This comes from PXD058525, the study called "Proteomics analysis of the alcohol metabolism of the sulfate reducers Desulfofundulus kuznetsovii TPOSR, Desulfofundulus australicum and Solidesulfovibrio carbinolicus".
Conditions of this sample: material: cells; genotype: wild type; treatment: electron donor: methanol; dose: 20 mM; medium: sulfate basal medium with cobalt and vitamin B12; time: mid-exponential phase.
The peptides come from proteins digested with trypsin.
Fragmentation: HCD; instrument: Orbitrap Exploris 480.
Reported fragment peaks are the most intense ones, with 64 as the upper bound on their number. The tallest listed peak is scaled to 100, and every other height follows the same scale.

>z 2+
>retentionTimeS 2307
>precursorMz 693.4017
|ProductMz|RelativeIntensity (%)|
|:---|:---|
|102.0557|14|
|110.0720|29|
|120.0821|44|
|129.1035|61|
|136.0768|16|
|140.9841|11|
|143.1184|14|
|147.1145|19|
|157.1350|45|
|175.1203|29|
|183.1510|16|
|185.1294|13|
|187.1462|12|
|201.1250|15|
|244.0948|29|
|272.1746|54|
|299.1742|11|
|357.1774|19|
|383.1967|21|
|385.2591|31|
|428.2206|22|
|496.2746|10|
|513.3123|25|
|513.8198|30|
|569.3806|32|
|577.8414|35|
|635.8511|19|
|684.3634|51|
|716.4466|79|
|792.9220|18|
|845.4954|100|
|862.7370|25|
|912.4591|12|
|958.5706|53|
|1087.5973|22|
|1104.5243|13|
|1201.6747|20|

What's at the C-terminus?
R, that is, arginine.

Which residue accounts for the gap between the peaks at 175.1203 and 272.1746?
Taking the difference yields 97.0543, in agreement with proline (P), residue mass 97.0528.

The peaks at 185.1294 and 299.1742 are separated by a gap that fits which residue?
The step is 114.0448; asparagine (N) has residue mass 114.0429 and matches it.

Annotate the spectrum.
175.1203,y1 +R
272.1746,y2 +P
385.2591,y3 +I
569.3806,y5 +AI
716.4466,y6 +F
845.4954,y7 +E
958.5706,y8 +L
1201.6747,y10 +NE
185.1294,b2 +LA
299.1742,b3 +N
428.2206,b4 +E
157.1350,a2
244.0948,internal-NE
357.1774,internal-NEL
102.0557,E immonium
120.0821,F immonium

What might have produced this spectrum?
  LANELEFAIIPR [confident]

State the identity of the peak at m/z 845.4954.
m/z 845.4954, ion y7, the last 7 residues (EFAIIPR), charge 1+.

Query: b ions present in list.
b2, b3 and b4.

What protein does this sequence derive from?
FAD-binding oxidoreductase (C3Y92_05360, A0A4P6HLB4, Solidesulfovibrio carbinolicus), residues 156 to 167.